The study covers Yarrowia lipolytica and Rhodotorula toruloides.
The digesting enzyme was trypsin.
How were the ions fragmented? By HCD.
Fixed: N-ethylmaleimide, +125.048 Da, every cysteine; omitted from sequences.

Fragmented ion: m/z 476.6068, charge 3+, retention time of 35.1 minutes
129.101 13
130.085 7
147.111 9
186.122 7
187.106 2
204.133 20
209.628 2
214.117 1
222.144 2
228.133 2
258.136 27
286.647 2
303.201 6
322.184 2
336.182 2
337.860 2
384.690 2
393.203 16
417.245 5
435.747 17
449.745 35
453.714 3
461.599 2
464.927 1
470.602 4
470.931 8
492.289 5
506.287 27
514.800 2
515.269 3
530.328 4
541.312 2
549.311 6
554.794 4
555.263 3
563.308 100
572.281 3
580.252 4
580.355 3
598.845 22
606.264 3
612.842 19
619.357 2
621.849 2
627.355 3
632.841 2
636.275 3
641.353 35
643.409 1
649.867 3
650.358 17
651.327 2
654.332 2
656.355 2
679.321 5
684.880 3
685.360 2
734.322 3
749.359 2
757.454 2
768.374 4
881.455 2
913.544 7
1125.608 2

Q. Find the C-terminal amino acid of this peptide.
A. Lysine (K)

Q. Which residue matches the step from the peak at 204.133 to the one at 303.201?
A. Taking the difference yields 99.068, in agreement with valine (V), residue mass 99.068.

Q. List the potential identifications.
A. RRSDGVNIINVGK
ID confidence: 99%

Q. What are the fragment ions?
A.
- 129.10: y1-H2O
- 130.09: y1-NH3
- 147.11: y1
- 186.12: y2-H2O
- 187.11: y2-NH3
- 204.13: y2
- 214.12: internal VN
- 228.13: internal NI
- 258.14: b4²⁺
- 286.65: b5²⁺
- 303.20: y3
- 336.18: b6²⁺
- 384.69: b7-NH3²⁺
- 393.20: b7²⁺
- 417.25: y4
- 449.75: b8²⁺
- 470.60: parent-H2O³⁺
- 470.93: parent-NH3³⁺
- 506.29: b9²⁺
- 515.27: b4
- 530.33: y5
- 554.79: b10-NH3²⁺
- 555.26: b5-NH3
- 563.31: b10²⁺
- 612.84: b11²⁺
- 627.36: y12-H2O²⁺
- 632.84: b12-NH3²⁺
- 641.35: b12²⁺
- 643.41: y6
- 654.33: b6-NH3
- 757.45: y7
- 768.37: b7-NH3
- 881.46: b8-NH3
- 913.54: y9
- 1125.61: b10

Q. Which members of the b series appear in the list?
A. b4, b5, b6, b7, b8, b9, b10, b11 and b12.

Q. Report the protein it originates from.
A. Small ribosomal subunit protein uS2 (FGENESH: predicted gene_3.346, A0A061AVR2, Rhodotorula toruloides), residues 43 to 55.

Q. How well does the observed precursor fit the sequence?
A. Using the theoretical m/z of 476.6074, one obtains an error of -1.3 ppm.

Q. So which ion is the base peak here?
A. For m/z 563.308, the assignment is b10²⁺: the first 10 residues (RRSDGVNIIN), charge 2+.